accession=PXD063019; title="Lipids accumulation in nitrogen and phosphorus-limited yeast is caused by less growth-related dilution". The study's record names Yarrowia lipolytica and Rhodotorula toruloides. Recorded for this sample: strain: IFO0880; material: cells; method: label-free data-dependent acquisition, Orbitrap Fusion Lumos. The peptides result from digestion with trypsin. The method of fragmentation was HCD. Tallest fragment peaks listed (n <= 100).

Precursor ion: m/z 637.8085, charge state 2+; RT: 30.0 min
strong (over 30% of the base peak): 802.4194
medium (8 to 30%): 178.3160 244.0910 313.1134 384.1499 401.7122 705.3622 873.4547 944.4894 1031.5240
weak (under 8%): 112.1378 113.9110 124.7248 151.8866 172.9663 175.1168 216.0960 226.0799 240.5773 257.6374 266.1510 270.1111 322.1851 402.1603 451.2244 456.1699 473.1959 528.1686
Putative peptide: NESAAPPASQFR
Conf.: 0.99
Mods: none | Formula: C54H83N17O19 | Precursor mass error: -2.1 ppm | Intensity explained: 90% | Neutral mass: 1273.602 Da | Order not fixed by the main ion series: N1-E2, P7-Q10
Ions assigned: {"y1": 175.1168, "y2": 322.1851, "y6": 705.3622, "y7": 802.4194, "y7++": 401.7122, "y8": 873.4547, "y9": 944.4894, "y10": 1031.5240, "b2": 244.0910, "b4": 402.1603, "b5": 473.1959, "b2-H2O": 226.0799, "b3-H2O": 313.1134, "b4-H2O": 384.1499, "b5-NH3": 456.1699, "a2": 216.0960, "int. APP": 266.1510}